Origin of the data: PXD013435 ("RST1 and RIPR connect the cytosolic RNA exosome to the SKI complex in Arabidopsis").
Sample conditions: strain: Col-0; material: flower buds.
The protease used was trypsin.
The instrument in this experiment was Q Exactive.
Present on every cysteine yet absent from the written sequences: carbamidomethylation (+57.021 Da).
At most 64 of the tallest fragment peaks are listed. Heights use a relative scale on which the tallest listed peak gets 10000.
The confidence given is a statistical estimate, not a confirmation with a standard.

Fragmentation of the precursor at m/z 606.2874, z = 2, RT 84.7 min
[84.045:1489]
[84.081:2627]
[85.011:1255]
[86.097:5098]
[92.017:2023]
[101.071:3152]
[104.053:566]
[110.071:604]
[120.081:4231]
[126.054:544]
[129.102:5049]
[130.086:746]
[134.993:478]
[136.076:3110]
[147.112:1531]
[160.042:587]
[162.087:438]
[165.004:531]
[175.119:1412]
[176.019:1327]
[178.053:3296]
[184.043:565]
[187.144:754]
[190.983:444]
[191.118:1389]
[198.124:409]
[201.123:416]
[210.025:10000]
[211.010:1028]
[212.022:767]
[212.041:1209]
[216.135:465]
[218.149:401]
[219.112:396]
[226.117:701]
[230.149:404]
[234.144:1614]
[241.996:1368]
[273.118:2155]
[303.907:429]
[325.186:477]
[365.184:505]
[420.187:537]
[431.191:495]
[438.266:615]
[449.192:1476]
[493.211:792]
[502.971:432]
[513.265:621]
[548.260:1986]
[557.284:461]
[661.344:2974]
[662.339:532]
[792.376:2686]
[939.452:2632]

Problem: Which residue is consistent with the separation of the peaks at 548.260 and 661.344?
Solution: A difference of 113.084 is observed; it matches leucine or isoleucine (L/I), residue mass 113.084.

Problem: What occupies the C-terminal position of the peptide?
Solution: R (arginine).

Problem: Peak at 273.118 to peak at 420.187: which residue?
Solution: The residue mass of phenylalanine (F) is 147.068, which matches the gap of 147.069.

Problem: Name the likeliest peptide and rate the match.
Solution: {"SGQFMLVNCR": 0.99}

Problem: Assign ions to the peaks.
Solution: L/I immonium (86.097), F immonium (120.081), Q immonium (101.071), y5+ (661.344), y6+ (792.376), y7+ (939.452), b3+ (273.118), y4+ (548.260), Q-NH3 immonium (84.045), y3+ (449.192), y1+ (175.119), M immonium (104.053), b4+ (420.187)

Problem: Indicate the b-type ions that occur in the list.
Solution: b3 and b4.